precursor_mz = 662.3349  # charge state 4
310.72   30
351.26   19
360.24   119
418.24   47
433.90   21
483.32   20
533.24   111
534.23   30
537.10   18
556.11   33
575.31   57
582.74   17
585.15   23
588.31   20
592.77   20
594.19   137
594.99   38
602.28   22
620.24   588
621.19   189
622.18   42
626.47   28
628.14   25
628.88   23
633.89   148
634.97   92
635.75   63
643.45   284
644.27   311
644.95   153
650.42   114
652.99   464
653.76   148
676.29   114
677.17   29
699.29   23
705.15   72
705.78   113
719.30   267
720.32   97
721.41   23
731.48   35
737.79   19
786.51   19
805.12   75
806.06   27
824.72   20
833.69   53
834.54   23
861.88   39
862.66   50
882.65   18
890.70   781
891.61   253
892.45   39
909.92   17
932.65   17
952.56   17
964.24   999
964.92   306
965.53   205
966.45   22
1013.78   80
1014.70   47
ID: LVVRPSPFVTHNNFGGGFVSDQDR with an M+1 precursor 0.85
Modified residues: none; Molecular formula: C118H177N35O35; Monoisotopic mass: 2644.3146 Da; Bonds covered: 7 of 23; Protein match: Phosphofructokinase domain-containing protein (CHLRE_12g553250v5, A8IYM0); Residues: 68-91; Organism: Chlamydomonas reinhardtii; Neutral mass: 2645.310 Da (M+1 peak); Order not fixed by the main ion series: L1-F14, Q22-R24
Fragment annotation:
y6(2+) 360.24
y3 418.24
y4 533.24
y4 isotope 534.23
b17(3+) 594.19
y5-H2O 602.28
y5 620.24
y5 isotope 621.19
b19(3+) 676.29
y6 719.30
y6 isotope 720.32
b14(2+) 805.12
b15(2+) 833.69
b17(2+) 890.70
b18(2+) 964.24
b19(2+) 1013.78

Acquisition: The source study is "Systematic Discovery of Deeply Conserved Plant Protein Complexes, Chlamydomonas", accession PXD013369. Source organism: Chlamydomonas reinhardtii. Protease used: trypsin. Low-resolution MS/MS; allow 0.5 m/z on fragment masses.